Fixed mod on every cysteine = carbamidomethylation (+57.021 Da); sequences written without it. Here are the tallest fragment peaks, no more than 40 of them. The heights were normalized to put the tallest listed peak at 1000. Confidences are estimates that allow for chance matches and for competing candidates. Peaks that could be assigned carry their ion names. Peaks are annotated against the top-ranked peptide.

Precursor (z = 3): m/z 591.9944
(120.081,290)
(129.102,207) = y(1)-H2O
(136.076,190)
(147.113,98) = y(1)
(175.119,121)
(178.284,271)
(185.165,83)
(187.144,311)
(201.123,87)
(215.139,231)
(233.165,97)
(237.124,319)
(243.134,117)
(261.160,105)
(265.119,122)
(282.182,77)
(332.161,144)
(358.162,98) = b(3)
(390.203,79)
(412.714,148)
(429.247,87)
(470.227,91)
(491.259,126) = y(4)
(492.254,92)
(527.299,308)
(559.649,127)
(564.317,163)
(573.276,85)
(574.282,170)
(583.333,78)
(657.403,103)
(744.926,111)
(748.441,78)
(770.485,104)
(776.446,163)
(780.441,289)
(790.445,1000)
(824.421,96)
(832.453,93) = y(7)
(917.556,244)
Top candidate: [Acetyl]-SEVTKELLELVWGTK
Reliability: 0.75
Alternative assignments: something unlisted (0.25)

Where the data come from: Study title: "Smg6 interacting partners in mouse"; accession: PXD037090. The biological material was derived from Mus musculus. Recorded for this sample: material: chromatoid body from testis; genotype: control (Smg6 floxed, Ngn3-Cre negative); extract: DDX4 immunoprecipitation (chromatoid body isolation). enzyme=trypsin. Precursors were fragmented using HCD; instrument: LTQ Orbitrap Elite.